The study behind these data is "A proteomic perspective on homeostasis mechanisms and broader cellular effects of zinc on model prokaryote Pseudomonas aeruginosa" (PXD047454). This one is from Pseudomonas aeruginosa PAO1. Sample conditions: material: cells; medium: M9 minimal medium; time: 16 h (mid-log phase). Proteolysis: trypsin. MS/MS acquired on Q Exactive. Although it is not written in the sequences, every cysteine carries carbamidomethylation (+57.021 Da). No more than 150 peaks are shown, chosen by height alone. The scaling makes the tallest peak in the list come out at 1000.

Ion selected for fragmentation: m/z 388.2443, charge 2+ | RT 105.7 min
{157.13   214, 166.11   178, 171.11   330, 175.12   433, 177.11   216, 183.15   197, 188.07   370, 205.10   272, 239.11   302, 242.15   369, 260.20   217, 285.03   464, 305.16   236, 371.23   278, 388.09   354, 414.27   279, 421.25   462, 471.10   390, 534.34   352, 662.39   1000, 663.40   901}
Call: LGALVFR
Reliability: low, 50%
Not ruled out: IGAIVFR [low, 50%]
Precursor neutral mass: 774.474 Da
Peak identities (best match): 171.11 (b(2)), 175.12 (y(1)), 242.15 (b(3)), 305.16 (y(2)-17), 421.25 (y(3)), 534.34 (y(4)), 662.39 (y(6))